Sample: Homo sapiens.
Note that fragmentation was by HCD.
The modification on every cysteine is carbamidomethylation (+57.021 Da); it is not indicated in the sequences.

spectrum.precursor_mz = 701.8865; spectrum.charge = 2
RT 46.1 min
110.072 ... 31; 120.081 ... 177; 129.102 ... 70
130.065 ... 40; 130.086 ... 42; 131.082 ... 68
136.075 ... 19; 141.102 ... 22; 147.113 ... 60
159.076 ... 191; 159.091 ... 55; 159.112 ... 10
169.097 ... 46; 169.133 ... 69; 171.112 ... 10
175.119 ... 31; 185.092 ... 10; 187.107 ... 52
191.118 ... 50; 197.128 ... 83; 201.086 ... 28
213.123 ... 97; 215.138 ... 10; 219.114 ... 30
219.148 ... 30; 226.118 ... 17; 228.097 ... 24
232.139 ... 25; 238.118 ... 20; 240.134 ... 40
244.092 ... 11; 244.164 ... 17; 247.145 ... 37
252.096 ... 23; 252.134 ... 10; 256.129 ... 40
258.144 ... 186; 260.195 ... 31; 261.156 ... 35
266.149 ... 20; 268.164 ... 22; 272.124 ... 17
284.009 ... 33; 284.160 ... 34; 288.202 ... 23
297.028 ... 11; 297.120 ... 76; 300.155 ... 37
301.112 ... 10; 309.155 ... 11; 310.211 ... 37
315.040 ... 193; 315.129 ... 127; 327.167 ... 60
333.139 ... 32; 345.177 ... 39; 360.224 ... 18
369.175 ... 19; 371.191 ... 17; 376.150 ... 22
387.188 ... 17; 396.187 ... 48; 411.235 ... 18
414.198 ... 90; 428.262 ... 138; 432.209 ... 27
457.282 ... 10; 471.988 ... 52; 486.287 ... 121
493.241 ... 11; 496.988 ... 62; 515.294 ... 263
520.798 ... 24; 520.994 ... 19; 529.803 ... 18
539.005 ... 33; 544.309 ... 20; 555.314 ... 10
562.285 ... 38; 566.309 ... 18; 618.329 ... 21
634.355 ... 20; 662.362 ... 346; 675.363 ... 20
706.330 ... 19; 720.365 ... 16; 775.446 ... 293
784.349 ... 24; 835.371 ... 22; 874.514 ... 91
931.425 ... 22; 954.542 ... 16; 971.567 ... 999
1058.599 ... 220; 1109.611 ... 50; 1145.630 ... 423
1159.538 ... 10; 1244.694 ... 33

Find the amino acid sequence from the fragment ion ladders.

Precursor: m/z 701.8865; charge: 2+; neutral mass: 1401.758 Da.

y series (read from the C-terminus; start 19.018, water plus a proton):
y1 175.119: +156.101 = R
y2 232.139: +57.020 = G
y4 428.262: +196.123 = tentatively P + V, order unknown
y5 515.294: +87.032 = S
y6 662.362: +147.068 = F
y7 775.446: +113.084 = L/I
y8 874.514: +99.068 = V
y9 971.567: +97.053 = P
y10 1058.599: +87.032 = S
y11 1145.630: +87.031 = S
y12 1244.694: +99.064 = V
Remainder from the last y ion to MH+: 158.07 = tentatively A + S, or G + T, order unknown

Take a proton (1.007) as the start and read the b series from the N-terminus:
b2 159.076: +158.069 = tentatively A + S, or G + T, order unknown
b3 258.144: +99.068 = V
b4 345.177: +87.033 = S
b5 432.209: +87.032 = S

What the steps support is [158.069 Da]VSSPVLFS[196.123 Da]GR; they leave the rest open. Mass does not tell L from I, so L stands for either.

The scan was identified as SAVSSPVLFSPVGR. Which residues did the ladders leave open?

SA weighs 158.069, for the gap of 158.069.
PV weighs 196.121, for the gap of 196.123.
The peptide's calculated mass is 1401.762 Da.

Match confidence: high
Explained peaks:
- y9, 971.567
- y11, 1145.630
- y6, 662.362
- y7, 775.446
- y5, 515.294
- y10, 1058.599
- b2, 159.076
- b3, 258.144
- immonium F, 120.081
- y4, 428.262
- y9++, 486.287
- y8, 874.514
- b5-H2O, 414.198
- PV internal, 197.128
- PV-CO internal, 169.133
- a2, 131.082
- b4-H2O, 327.167
- VS internal, 187.107
- VS-H2O internal, 169.097
- b3-H2O, 240.134
- b4, 345.177
- PVL internal, 310.211
- SPV internal, 284.160
- y12, 1244.694
- y1, 175.119
- b5, 432.209
- y2, 232.139
- y10-H2O++, 520.798
- PVLFS internal, 544.309
- SPV-H2O internal, 266.149
- y10++, 529.803
- y4-NH3, 411.235
- SSP internal, 272.124
- VSSP internal, 371.191
- y9-NH3, 954.542
- VS-CO internal, 159.112
- SP internal, 185.092
- AV internal, 171.112
- PVLF internal, 457.282